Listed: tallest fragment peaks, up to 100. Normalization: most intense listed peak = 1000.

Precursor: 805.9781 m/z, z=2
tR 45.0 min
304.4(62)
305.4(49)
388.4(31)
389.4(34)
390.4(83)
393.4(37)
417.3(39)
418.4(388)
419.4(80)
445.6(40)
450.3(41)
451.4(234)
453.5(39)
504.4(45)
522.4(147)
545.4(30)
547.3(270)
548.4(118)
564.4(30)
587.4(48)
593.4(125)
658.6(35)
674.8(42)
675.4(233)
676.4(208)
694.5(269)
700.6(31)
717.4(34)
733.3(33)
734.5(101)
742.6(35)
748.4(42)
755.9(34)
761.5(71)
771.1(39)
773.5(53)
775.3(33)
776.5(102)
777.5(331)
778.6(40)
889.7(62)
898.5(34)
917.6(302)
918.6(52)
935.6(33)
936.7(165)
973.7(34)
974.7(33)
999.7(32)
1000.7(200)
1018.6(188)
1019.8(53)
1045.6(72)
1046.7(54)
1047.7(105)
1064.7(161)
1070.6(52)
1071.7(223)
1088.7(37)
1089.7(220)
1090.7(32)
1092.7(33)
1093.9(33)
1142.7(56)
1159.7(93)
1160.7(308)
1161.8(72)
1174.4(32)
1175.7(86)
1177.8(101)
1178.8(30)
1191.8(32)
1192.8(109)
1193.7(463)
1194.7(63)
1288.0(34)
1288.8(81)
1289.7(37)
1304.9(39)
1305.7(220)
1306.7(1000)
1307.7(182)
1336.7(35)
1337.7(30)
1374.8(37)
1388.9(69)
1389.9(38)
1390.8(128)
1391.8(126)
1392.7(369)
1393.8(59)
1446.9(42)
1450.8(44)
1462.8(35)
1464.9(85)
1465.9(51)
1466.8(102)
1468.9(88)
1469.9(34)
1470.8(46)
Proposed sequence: [iTRAQ8plex]-IEQELTAAK[iTRAQ8plex] (99%)
Molecular formula: C57[13C]14H123N17[15N]2O22
Precursor error: -5.2 ppm
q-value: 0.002
Precursor neutral mass: 1609.942 Da
Fragment ions: 390.4 is a1, 418.4 is b1, 419.4 is b1 iso1, 451.4 is y1, 504.4 is y2-18, 522.4 is y2, 547.3 is b2, 548.4 is b2 iso1, 593.4 is y3, 675.4 is b3, 694.5 is y4, 776.5 is a4, 917.6 is b5, 936.7 is y6, 1000.7 is b6-18, 1018.6 is b6, 1019.8 is b6 iso1, 1047.7 is y7-17, 1064.7 is y7, 1071.7 is b7-18, 1089.7 is b7, 1090.7 is b7 iso1, 1142.7 is b8-18, 1160.7 is b8, 1161.8 is b8 iso1, 1175.7 is y8-18, 1193.7 is y8, 1194.7 is y8 iso1

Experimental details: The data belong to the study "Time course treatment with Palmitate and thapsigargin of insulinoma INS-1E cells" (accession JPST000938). Origin (species): Rattus rattus. The sample: material: INS-1E insulinoma cells; strain: INS-1E. Enzyme: trypsin. Mass spectrometer: LTQ Orbitrap Velos. Fragmentation method: CID. Fragment m/z values are accurate only to about 0.5.